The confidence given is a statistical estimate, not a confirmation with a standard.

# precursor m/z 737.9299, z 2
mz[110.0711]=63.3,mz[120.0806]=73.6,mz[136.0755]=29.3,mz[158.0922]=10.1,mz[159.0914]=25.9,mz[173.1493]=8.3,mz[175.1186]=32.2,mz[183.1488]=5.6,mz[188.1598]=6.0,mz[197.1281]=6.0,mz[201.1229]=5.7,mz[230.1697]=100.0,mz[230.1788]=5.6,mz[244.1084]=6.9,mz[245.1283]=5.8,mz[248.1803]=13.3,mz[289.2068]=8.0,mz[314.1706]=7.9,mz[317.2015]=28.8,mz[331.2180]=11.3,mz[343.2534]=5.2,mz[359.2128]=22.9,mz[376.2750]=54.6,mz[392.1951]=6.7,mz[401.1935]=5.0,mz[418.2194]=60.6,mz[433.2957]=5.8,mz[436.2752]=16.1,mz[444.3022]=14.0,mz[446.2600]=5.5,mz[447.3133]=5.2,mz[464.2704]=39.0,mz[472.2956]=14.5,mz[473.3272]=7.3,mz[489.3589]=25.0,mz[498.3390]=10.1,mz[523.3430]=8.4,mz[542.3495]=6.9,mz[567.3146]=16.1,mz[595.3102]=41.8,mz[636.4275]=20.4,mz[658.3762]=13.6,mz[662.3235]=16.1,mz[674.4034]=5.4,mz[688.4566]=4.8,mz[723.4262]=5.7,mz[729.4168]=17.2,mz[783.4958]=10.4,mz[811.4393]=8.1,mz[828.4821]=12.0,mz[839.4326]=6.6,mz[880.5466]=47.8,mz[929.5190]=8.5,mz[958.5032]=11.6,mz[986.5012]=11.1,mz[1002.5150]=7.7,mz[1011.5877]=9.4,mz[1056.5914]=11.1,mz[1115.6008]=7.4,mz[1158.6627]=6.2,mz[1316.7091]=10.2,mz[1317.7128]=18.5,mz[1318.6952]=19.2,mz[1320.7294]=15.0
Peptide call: (+229.16)-SFMPFFLK(+229.16) (confidence 99%)
PTMs: a TMT 6/10/11-plex tag on the N-terminus and a TMT 6/10/11-plex tag on K8
Theoretical neutral mass: 1473.8460 Da
Precursor error: -0.5 ppm
Protein's organism: Mus musculus
Precursor neutral mass: 1473.845 Da
Peptide ends: one end was not made by the enzyme
Order not shown by the fragments: none
Annotated peaks:
* 120.08 = immonium F
* 230.17 = tag ion
* 289.21 = a(1)
* 317.20 = b(1)
* 376.28 = y(1)
* 392.20 = internal PFF
* 436.28 = a(2)
* 446.26 = b(2)-H2O
* 464.27 = b(2)
* 489.36 = y(2)
* 567.31 = a(3)
* 595.31 = b(3)
* 636.43 = y(3)
* 729.42 = precursor-NH3^2
* 783.50 = y(4)
* 811.44 = a(5)
* 839.43 = b(5)
* 880.55 = y(5)
* 958.50 = a(6)
* 986.50 = b(6)
* 1011.59 = y(6)
* 1158.66 = y(7)

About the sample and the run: The analysed material came from Mus musculus. Sample details: strain: C57BL/6N; sex: male and female mixed in TMT set. Digestion: trypsin. Instrument and fragmentation method: Orbitrap Exploris 240, HCD.